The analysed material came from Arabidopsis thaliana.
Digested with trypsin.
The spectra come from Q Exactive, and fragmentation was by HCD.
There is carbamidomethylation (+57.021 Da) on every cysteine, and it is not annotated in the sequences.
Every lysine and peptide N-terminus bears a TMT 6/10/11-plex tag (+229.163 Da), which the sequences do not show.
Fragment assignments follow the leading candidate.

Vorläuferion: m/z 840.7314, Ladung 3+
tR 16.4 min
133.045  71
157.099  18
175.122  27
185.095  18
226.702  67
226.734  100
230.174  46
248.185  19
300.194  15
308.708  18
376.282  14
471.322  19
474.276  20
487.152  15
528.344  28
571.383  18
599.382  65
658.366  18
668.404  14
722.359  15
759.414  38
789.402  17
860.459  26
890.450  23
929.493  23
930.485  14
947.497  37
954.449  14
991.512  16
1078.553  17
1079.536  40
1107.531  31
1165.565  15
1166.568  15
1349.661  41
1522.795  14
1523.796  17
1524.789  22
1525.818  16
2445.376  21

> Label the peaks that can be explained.
y1 +R (175.12), y4 +GIE (474.28), y6 +TM[+15.9949] (722.36), y8 +TM (954.45), b2 +LQ (471.32), b3 +G (528.34), b4 +A (599.38), b5 +C (759.41), b6 +T (860.46), b7 +S (947.50), b8 +C (1107.53), y6-CH4SO (658.37), y7-CH4SO (789.40), y8-CH4SO (890.45), y9-CH4SO (991.51), y11-CH4SO (1165.57), y13-CH4SO (1349.66), b7-H2O (929.49), a4 (571.38), a8 (1079.54), C(cam) immonium (133.05), tag ion (230.17), b7-H2O M+1 (930.49), y11-CH4SO M+1 (1166.57)

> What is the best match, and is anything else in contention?
LQGACTSCPSSSTTMTM[+15.9949]GIER, 0.95; alternatively LQGACTSCPSSSTTM[+15.9949]TMGIER, 0.05

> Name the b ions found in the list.
b2, b3, b4, b5, b6, b7 and b8.